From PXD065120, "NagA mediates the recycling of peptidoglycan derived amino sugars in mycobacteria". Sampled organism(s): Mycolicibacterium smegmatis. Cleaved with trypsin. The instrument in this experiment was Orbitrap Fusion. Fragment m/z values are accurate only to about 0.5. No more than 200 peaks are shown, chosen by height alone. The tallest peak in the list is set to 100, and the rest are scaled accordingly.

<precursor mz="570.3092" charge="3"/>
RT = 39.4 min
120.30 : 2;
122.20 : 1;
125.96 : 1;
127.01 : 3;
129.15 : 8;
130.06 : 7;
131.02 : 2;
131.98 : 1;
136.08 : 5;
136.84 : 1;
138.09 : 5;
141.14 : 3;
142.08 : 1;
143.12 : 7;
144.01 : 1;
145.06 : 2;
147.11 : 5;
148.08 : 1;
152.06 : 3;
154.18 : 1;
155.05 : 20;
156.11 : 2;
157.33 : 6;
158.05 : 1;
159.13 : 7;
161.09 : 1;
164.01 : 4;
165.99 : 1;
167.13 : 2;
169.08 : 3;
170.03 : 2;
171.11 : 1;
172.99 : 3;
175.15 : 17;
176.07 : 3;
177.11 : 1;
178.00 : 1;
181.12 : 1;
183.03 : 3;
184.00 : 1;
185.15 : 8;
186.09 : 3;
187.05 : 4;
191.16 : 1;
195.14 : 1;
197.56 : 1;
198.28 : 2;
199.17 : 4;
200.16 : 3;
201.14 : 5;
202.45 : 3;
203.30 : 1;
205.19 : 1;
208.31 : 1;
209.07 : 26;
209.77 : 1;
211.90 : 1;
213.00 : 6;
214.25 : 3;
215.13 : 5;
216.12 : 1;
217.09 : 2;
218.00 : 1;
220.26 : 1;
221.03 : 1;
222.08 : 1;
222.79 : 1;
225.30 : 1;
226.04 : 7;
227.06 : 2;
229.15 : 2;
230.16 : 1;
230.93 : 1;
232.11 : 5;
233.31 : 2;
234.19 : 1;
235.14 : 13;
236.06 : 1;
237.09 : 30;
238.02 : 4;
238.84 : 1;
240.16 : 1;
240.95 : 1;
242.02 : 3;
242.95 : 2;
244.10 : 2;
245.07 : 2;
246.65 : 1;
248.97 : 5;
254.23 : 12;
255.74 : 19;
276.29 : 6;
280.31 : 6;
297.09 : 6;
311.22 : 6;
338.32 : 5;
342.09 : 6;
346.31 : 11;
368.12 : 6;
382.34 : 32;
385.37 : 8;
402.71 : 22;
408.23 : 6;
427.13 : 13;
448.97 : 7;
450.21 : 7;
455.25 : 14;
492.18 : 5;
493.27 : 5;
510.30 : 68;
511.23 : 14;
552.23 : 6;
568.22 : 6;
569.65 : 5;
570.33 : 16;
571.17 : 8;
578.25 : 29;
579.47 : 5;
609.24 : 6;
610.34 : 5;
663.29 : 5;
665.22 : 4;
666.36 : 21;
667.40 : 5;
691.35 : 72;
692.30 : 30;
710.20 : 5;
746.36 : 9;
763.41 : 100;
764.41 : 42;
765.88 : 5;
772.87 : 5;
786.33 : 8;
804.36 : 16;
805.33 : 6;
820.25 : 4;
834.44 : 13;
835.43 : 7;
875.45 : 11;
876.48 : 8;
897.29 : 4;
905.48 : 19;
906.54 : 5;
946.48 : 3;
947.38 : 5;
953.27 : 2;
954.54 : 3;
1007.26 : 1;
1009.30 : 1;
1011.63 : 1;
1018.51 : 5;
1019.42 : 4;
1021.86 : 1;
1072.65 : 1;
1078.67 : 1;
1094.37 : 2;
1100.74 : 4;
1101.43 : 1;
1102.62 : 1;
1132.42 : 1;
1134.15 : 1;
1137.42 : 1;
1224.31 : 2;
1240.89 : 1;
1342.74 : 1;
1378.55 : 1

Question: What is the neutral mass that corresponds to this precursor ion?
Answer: Using (m/z − 1.00728) × 3, the mass is 1707.906 Da.

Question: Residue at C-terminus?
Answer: R = arginine.

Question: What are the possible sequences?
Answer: HVPDEIIAAPGVPHTR, confident, 99%

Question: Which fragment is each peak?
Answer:
y(7): 763.41
b(6): 691.35
y(4): 510.30
y(7) M+1: 764.41
y(7)++: 382.34
b(6) M+1: 692.30
b(2): 237.09
b(5): 578.25
a(2): 209.07
b(7)++: 402.71
y(6): 666.36
y(9): 905.48
y(4)++: 255.74
y(1): 175.15
b(7): 804.36
y(4) M+1: 511.23
y(8): 834.44
b(8): 875.45
b(6)++: 346.31
y(7)-NH3: 746.36
y(8) M+1: 835.43
y(5): 609.24
b(7) M+1: 805.33
y(2): 276.29
y(6) M+1: 667.40
y(4)-NH3: 493.27
y(9) M+1: 906.54
y(10): 1018.51
y(10) M+1: 1019.42
b(9): 946.48

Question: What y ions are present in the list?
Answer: y1, y2, y4, y5, y6, y7, y8, y9 and y10.

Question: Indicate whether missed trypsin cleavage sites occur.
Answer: No missed sites.